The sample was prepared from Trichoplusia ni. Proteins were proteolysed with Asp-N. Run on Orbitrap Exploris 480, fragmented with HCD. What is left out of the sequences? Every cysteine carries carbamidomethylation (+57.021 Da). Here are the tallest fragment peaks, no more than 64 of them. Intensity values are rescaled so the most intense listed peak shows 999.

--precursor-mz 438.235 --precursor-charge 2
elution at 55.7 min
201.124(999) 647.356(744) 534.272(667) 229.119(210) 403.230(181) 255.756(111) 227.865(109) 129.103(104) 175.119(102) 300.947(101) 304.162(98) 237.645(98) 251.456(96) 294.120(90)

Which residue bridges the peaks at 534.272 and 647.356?
Observed 113.084, residue mass 113.084, matched to leucine or isoleucine (L/I).

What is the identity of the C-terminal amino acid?
Arginine, i.e. R.

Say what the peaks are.
y1	175.119
a2	201.124
b2	229.119
y2	304.162
y3	403.230
y4	534.272
y5	647.356

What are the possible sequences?
DIIMVER
Certainty: secure

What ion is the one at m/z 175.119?
It is y1 at m/z 175.119: the last residue (R), charge 1+.

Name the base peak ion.
The peak at m/z 201.124 comes from a2, that is, the first 2 residues (DI), charge 1+, minus CO.

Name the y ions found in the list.
y1, y2, y3, y4 and y5.

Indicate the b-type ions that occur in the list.
b2.